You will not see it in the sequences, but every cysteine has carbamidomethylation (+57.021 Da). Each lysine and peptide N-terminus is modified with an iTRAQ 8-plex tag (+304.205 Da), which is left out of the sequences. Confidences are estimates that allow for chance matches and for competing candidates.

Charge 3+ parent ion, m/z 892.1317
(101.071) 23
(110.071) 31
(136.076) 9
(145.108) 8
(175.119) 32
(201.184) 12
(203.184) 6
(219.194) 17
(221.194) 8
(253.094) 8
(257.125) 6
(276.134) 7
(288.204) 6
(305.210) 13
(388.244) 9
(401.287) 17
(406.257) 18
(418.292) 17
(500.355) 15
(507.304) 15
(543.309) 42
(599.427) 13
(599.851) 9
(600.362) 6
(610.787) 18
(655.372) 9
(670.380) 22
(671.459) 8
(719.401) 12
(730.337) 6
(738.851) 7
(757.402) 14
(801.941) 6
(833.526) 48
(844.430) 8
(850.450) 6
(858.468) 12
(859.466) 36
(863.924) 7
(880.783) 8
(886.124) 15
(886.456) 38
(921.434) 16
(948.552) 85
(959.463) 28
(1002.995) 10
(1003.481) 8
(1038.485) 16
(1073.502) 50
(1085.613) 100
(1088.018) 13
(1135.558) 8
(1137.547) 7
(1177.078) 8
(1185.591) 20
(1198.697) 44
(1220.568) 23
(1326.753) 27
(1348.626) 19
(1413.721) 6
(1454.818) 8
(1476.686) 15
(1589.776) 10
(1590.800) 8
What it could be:
* TTYSSDNFQQLHDYAVVLIR	99%
Mods: only the fixed ones
Chemical formula: C113[13C]7H184N31[15N]O37
Calculated mass: 2673.3705 Da
Precursor mass error: +1.0 ppm
Intensity explained: 81%
Bond coverage: 18 of 19
Precursor neutral mass: 2673.373 Da
Order taken from the database: Y14-A15
Matched peaks:
y1 +R: 175.119
y2 +I: 288.204
y3 +L: 401.287
y4 +V: 500.355
y5 +V: 599.427
y7 +YA: 833.526
y8 +D: 948.552
y9 +H: 1085.613
y9++: 543.309
y10 +L: 1198.697
y10++: 599.851
y11 +Q: 1326.753
y12 +Q: 1454.818
y14++ +NF: 858.468
b1 +T: 406.257
b2 +T: 507.304
b3 +Y: 670.380
b4 +S: 757.402
b5 +S: 844.430
b6 +D: 959.463
b7 +N: 1073.502
b8 +F: 1220.568
b9 +Q: 1348.626
b10 +Q: 1476.686
b11 +L: 1589.776
b12++ +H: 863.924
b13++ +D: 921.434
b15++ +YA: 1038.485
b16++ +V: 1088.018
b17++ +V: 1137.547
y11-NH3++: 655.372
y12-NH3++: 719.401
b18-NH3++: 1185.591
parent-H2O+++: 886.124
parent-NH3+++: 886.456
int(HD): 253.094
int(QQ): 257.125
int(FQ): 276.134
Imm-Q: 101.071
Imm-H: 110.071
Imm-Y: 136.076
tag ion: 305.210

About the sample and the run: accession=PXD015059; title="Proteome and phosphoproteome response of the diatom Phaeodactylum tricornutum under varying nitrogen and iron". Sampled organism(s): Phaeodactylum tricornutum. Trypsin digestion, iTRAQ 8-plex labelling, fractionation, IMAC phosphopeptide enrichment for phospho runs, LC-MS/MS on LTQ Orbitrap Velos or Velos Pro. Sample details: material: cells. The proteins underwent trypsin digestion. Instrument used: LTQ Orbitrap Velos.